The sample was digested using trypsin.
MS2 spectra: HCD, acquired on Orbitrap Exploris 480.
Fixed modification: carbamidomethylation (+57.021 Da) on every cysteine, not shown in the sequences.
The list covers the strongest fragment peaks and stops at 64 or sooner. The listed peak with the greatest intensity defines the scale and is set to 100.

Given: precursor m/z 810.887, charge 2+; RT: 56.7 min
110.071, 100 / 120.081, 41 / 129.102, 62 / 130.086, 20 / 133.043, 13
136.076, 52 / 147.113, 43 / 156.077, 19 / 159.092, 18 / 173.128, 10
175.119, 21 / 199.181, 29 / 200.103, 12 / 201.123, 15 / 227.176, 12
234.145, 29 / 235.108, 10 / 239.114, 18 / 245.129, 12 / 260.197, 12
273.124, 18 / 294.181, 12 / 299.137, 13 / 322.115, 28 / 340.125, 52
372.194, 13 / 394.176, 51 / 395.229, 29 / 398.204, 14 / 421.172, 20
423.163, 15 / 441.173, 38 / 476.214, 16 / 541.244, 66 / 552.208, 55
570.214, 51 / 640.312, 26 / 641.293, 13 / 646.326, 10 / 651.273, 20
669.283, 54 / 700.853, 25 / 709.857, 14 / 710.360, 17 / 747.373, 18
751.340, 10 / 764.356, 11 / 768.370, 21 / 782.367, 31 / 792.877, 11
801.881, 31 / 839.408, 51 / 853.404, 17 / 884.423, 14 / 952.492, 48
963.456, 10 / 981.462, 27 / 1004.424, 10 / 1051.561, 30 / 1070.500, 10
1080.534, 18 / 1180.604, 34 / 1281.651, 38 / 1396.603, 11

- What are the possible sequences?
  1. SDHTEVIAQVFCSK (99%)

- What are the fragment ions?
  147.113 [y1], 234.145 [y2], 394.176 [y3], 541.244 [y4], 640.312 [y5], 768.370 [y6], 839.408 [y7], 952.492 [y8], 1051.561 [y9], 1180.604 [y10], 1281.651 [y11], 709.857 [y12^2], 340.125 [b3], 441.173 [b4], 570.214 [b5], 669.283 [b6], 782.367 [b7], 853.404 [b8], 981.462 [b9], 1080.534 [b10], 129.102 [y1-H2O], 130.086 [y1-NH3], 751.340 [y6-NH3], 700.853 [y12-H2O^2], 322.115 [b3-H2O], 423.163 [b4-H2O], 552.208 [b5-H2O], 651.273 [b6-H2O], 764.356 [b7-H2O], 963.456 [b9-H2O], 641.293 [a6], 801.881 [precursor-H2O^2], 200.103 [internal-AQ], 239.114 [internal-HT], 110.071 [Imm-H], 120.081 [Imm-F], 133.043 [Imm-C(cam)], 710.360 [y12^2 isotope]

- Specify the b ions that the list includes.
  b3, b4, b5, b6, b7, b8, b9 and b10.

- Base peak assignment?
  m/z 110.071 is labelled Imm-H, which refers to the immonium ion of histidine.

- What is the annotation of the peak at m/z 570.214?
  m/z 570.214 is identified as b5, representing the first 5 residues (SDHTE), charge 1+.